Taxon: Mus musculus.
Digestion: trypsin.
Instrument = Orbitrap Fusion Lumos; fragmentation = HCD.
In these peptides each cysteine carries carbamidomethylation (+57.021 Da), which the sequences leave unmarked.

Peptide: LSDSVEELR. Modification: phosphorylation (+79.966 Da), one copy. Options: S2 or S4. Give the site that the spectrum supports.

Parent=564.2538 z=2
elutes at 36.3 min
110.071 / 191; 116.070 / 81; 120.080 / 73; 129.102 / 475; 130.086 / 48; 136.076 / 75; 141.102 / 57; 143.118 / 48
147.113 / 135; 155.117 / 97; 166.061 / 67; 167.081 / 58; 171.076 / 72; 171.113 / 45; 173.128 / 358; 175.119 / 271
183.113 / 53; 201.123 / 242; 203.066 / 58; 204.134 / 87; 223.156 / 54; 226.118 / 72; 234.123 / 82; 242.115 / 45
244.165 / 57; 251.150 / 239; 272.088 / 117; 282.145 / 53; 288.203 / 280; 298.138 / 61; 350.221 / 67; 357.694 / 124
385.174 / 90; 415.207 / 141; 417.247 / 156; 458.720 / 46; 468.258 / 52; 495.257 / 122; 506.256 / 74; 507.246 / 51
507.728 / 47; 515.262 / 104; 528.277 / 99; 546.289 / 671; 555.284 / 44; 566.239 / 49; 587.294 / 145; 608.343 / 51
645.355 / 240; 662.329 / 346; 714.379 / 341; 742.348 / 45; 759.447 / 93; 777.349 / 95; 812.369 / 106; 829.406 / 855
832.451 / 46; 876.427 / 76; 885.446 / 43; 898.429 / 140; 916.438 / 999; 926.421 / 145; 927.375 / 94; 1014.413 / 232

S4, not S2, is consistent with b2+ at 201.123 and y7+ at 927.375. The peptide is LSDS[Phospho]VEELR; the site is S4.

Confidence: firm
What each peak is:
  175.119 y1+
  288.203 y2+
  417.247 y3+
  546.289 y4+
  645.355 y5+
  927.375 y7+
  1014.413 y8+
  201.123 b2+
  528.277 y4-H2O+
  714.379 y6-H3PO4+
  357.694 y6-H3PO4++
  829.406 y7-H3PO4+
  415.207 y7-H3PO4++
  916.438 y8-H3PO4+
  458.720 y8-H3PO4++
  183.113 b2-H2O+
  298.138 b3-H2O+
  385.174 b4-H3PO4+
  173.128 a2+
  515.262 precursor-H3PO4++
  203.066 internal-SD